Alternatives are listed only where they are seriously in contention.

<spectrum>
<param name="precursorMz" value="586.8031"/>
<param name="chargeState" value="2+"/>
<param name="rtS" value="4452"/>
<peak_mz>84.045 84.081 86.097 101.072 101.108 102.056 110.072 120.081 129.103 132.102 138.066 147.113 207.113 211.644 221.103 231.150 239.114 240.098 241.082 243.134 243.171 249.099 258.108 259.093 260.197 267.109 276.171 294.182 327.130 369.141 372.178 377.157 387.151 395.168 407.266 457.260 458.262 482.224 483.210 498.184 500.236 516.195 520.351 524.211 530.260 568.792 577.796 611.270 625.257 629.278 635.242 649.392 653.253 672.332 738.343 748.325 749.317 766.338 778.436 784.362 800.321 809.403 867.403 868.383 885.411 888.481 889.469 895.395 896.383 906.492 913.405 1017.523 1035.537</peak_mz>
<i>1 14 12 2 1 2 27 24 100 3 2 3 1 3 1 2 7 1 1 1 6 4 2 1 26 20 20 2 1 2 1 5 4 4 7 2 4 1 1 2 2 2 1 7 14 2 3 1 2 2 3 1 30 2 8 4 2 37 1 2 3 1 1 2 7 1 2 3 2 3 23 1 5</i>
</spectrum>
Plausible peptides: {"HEQEEIFKL": "almost certain"}
Matched intensity: 70% | Bond coverage: 8 of 8 | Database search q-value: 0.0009 | Residues the ladder does not order: none
Fragment assignments: 84.045 = E-H2O immonium, 84.081 = K-NH3 immonium, 86.097 = L/I immonium, 101.072 = Q immonium, 101.108 = K immonium, 102.056 = E immonium, 110.072 = H immonium, 120.081 = F immonium, 132.102 = y1, 239.114 = a2, 240.098 = int(EQ-H2O), 241.082 = int(EE-H2O), 243.134 = int(EI), 243.171 = y2-NH3, 249.099 = b2-H2O, 258.108 = int(EQ), 259.093 = int(EE), 260.197 = y2, 267.109 = b2, 276.171 = int(FK), 327.130 = b5++, 369.141 = int(EQE-H2O), 372.178 = int(EEI), 377.157 = b3-H2O, 387.151 = int(EQE), 395.168 = b3, 407.266 = y3, 500.236 = int(QEEI), 516.195 = int(EQEE), 520.351 = y4, 524.211 = b4, 577.796 = parent-H2O++, 625.257 = a5, 635.242 = b5-H2O, 649.392 = y5, 653.253 = b5, 738.343 = a6, 748.325 = b6-H2O, 749.317 = b6-NH3, 766.338 = b6, 778.436 = y6, 885.411 = a7, 888.481 = y7-H2O, 889.469 = y7-NH3, 895.395 = b7-H2O, 896.383 = b7-NH3, 906.492 = y7, 913.405 = b7, 1017.523 = y8-H2O, 1035.537 = y8

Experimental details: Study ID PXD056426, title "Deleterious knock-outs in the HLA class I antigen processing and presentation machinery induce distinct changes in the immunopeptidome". The sample is from Homo sapiens. Sample details: strain: HAP1; material: cultured cells; extract: HLA class I immunopeptides (W6/32 immunoprecipitation). No protease was added before measurement. The measurements used Q Exactive HF as the mass spectrometer and HCD for fragmentation.